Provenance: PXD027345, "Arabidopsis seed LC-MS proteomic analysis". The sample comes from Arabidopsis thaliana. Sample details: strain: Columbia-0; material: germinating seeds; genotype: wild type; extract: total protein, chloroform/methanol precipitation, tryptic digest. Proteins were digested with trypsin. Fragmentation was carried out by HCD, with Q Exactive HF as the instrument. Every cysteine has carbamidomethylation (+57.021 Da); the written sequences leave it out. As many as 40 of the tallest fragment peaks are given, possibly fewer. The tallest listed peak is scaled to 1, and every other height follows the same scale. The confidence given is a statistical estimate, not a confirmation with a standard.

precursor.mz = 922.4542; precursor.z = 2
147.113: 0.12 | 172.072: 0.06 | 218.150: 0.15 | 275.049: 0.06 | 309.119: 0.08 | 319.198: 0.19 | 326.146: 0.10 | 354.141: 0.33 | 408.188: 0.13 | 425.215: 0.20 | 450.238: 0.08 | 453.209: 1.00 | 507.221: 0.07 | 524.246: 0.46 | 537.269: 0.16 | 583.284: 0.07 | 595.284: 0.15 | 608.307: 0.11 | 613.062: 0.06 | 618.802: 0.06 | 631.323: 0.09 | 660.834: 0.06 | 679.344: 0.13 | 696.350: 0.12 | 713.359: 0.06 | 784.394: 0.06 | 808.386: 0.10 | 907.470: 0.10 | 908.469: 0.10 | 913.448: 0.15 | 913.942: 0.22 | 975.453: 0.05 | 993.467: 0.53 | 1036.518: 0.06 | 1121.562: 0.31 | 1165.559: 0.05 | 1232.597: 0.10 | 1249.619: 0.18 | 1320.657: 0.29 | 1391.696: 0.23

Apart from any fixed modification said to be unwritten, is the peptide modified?
Yes. On the peptide: cyclisation to pyroglutamate on the N-terminus.

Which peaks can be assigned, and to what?
453.209 b5+; 993.467 y10+; 524.246 b6+; 354.141 b4+; 1121.562 y11+; 1320.657 y13+; 1391.696 y14+; 913.942 parent-NH3++; 425.215 a5+; 319.198 y3+; 1249.619 y12+; 537.269 y5+; 595.284 b7+; 913.448 parent-H2O++; 218.150 y2+; 679.344 y7+; 147.113 y1+; 696.350 y14++; 608.307 y6+; 1232.597 y12-NH3+; 326.146 a4+; 808.386 y8+; 450.238 y4+; 583.284 b12++; 507.221 b6-NH3+; 1036.518 b11+; 660.834 y13++; 172.072 internal GN; 618.802 b13++; 975.453 y10-H2O+; 1165.559 b12+

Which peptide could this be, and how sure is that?
[-17.0265]-QAGNVAAQKGQEAASMTAK
Confidence: 0.99

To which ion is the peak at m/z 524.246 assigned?
Ion: b6+. m/z: 524.246. Corresponds to the first 6 residues (QAGNVA), charge 1+.

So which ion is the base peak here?
The peak at m/z 453.209 comes from b5+, that is, the first 5 residues (QAGNV), charge 1+.

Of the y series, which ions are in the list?
y1, y2, y3, y4, y5, y6, y7, y8, y10, y11, y12, y13 and y14.